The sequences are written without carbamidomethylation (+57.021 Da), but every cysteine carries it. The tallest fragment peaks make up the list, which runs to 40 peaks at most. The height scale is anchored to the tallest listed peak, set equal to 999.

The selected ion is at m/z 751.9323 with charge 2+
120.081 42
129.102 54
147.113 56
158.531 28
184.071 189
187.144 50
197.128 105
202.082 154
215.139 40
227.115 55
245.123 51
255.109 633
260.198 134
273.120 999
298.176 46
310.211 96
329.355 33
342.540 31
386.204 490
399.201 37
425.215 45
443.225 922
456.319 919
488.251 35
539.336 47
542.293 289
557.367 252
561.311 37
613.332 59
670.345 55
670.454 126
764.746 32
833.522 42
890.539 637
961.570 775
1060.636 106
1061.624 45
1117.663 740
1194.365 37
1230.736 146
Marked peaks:
y1 147.113
y2 260.198
y4 456.319
y5 557.367
y6 670.454
y7 833.522
y8 890.539
y9 961.570
y10 1060.636
y11 1117.663
y12 1230.736
b2 202.082
b3 273.120
b4 386.204
b5 443.225
b6 542.293
b7 613.332
b8 670.345
y1-H2O 129.102
b2-H2O 184.071
b3-H2O 255.109
b5-H2O 425.215
a3 245.123
int(LT-CO) 187.144
int(PV) 197.128
int(LT) 215.139
int(TPV) 298.176
int(PVL) 310.211
Match: (carb)-GTALGVAGYLTPVLK
Assignment confidence: 0.90
Molecular formula: C69H115N17O20
Theoretical neutral mass: 1501.8504 Da
Share of listed intensity explained: 95%
Bonds covered: 12 of 14
Neutral mass: 1501.850 Da
Order not shown by the fragments: G1-T2, P12-V13

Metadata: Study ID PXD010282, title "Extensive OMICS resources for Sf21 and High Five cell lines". Organisms in this study: Spodoptera frugiperda and Trichoplusia ni. Conditions of this sample: strain: High Five; material: cells; extract: tryptic peptides, high pH reversed-phase prefractionated; method: MaxQuant Andromeda peak list, HCD FTMS. Digestion was done with trypsin. Note that fragments of known charge are reported as if singly charged.